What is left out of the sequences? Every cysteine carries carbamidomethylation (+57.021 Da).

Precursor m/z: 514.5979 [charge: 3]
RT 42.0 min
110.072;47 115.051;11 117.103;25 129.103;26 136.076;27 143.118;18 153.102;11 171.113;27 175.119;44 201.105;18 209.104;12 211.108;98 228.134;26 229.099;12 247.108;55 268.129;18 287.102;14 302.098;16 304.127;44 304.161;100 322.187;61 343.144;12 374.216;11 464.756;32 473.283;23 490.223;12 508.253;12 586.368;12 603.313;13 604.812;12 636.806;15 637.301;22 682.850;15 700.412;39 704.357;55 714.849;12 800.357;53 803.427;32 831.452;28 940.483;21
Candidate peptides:
- LGVANM[Oxidation]HVTLADER	99%
Calculated monoisotopic mass: 1540.7668 Da | Mass error: +3.3 ppm | Share of listed intensity explained: 39% | Measured neutral mass: 1540.772 Da | Order not shown by the fragments: A4-M6, A11-D12
Fragment matches:
110.07 → imm(H)
143.12 → a2
153.10 → b2-H2O
171.11 → b2
175.12 → y1
228.13 → internal-GVA
304.16 → y2
490.22 → y4
603.31 → y5
636.81 → y11++
682.85 → y13-CH4SO++
704.36 → y6
714.85 → y13++
803.43 → y7
940.48 → y8

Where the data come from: Digestion protease: trypsin. Spectra were recorded on Q Exactive HF using HCD fragmentation.